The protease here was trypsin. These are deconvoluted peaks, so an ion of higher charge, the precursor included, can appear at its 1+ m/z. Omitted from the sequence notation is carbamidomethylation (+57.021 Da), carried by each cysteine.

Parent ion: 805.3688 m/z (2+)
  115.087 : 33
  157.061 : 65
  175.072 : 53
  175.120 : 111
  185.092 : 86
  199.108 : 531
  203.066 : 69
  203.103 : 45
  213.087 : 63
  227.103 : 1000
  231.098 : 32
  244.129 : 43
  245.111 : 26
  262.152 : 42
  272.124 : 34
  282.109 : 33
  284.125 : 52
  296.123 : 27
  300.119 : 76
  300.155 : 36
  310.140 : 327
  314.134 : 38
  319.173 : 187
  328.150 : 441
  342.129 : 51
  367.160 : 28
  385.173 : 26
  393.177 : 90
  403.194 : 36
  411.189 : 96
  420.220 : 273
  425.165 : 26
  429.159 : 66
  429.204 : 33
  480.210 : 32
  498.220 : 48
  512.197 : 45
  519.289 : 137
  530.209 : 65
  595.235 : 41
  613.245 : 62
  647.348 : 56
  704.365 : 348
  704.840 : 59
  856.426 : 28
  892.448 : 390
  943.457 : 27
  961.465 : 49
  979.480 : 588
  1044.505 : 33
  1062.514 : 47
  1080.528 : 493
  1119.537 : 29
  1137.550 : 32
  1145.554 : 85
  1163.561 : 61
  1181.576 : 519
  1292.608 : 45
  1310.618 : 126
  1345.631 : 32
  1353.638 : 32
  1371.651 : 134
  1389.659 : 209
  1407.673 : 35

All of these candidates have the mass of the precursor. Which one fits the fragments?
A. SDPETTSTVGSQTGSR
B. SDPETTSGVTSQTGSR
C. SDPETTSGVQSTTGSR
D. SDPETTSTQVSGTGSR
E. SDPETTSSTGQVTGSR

Option E.

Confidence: 0.99
What each peak is:
- 227.103: internal PE
- 979.480: y10
- 199.108: internal PE-CO
- 1181.576: y12
- 1080.528: y11
- 328.150: internal PET
- 892.448: y9
- 704.365: y7
- 310.140: internal PET-H2O
- 420.220: y4
- 1389.659: y14-H2O
- 319.173: y3
- 519.289: y5
- 1310.618: y13
- 175.120: y1
- 185.092: internal DP-CO
- 300.119: b3
- 203.066: b2
- 429.159: b4
- 530.209: b5
- 213.087: internal DP
- 613.245: b6-H2O
- 1163.561: y12-H2O
- 647.348: y6
- 175.072: a2
- 342.129: internal DPE
- 961.465: y10-H2O
- 1062.514: y11-H2O
- 512.197: b5-H2O
- 1292.608: y13-H2O
- 203.103: internal TT
- 262.152: y2
- 403.194: y4-NH3
- 1407.673: y14
- 272.124: a3
- 282.109: b3-H2O
- 231.098: internal ET